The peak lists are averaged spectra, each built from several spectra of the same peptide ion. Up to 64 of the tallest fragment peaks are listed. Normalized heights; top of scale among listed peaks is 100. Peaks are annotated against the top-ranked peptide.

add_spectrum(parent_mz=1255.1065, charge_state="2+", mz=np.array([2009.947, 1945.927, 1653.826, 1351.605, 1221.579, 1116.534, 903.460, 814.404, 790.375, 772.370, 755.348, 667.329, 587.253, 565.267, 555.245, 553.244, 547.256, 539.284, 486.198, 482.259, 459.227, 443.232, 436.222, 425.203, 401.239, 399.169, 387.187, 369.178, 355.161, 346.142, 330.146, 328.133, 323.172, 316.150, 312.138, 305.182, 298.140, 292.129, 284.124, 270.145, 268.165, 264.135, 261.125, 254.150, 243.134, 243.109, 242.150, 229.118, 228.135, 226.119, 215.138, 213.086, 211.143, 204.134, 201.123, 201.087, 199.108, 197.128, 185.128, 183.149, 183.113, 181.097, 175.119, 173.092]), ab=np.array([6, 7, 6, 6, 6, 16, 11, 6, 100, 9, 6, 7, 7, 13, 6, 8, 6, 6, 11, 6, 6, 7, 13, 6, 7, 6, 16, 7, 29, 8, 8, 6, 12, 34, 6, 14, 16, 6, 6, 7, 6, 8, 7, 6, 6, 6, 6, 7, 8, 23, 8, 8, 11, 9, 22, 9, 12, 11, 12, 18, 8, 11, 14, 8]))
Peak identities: y2 (204.134) | y3 (305.182) | y4 (436.222) | y5 (565.267) | y7 (790.375) | y8 (903.460) | y12 (1351.605) | y18 (2009.947) | b2 (201.123) | b3 (316.150) | y5-18 (547.256) | y7-18 (772.370) | y18-64 (1945.927) | b2-18 (183.113) | b3-18 (298.140) | b5-18 (482.259) | int. APT (270.145) | int. PTM[Oxidation]-18 (328.133) | int. PTM[Oxidation] (346.142) | int. PQE (355.161) | int. SDIA (387.187) | int. PTM[Oxidation]L (459.227) | int. PQEM (486.198) | int. PQEMT (587.253)
Putative IDs:
  LSDIAPTM[Oxidation]LSLMGMEIPQEMTGK: likely, 80%
  LSDIAPTMLSLM[Oxidation]GMEIPQEMTGK: long shot, 5%
Taxon: Escherichia coli

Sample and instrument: The sample was taken from Escherichia coli. Fragmentation: HCD.